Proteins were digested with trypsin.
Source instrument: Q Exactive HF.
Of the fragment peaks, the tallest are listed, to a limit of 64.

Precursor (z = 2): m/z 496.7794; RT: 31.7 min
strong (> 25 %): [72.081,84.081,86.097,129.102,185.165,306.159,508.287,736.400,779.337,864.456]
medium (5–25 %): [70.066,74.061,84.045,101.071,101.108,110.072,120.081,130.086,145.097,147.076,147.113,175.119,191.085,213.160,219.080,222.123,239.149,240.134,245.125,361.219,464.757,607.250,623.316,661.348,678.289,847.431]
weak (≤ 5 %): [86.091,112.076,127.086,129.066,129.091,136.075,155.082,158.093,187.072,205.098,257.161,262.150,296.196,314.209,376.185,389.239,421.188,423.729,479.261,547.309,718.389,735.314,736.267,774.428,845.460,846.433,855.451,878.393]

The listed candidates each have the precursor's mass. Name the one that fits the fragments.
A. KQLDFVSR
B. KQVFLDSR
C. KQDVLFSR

Select A (KQLDFVSR). Matches among the b and y ions: 8 for A, 5 for B and 5 for C.

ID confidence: very strong, 99%
Fragment assignments:
y(1) 175.119
y(2) 262.150
y(3) 361.219
y(4) 508.287
y(5) 623.316
y(6) 736.400
y(7) 864.456
b(2) 257.161
y(1)-NH3 158.093
y(2)-NH3 245.125
y(6)-H2O 718.389
y(7)-NH3 847.431
y(7)-H2O++ 423.729
b(2)-H2O 239.149
b(2)-NH3 240.134
a(1) 101.108
internal LDF 376.185
V immonium 72.081
Q-NH3 immonium 84.045
K-NH3 immonium 84.081
L/I immonium 86.097
Q immonium 101.071
F immonium 120.081
Probably co-isolated: LVTAGEDMR [z=2] - b(2) 213.160, y(2) 306.159, b(3) 314.209, y(3) 421.188, y(5) 607.250, y(6) 678.289, y(7) 779.337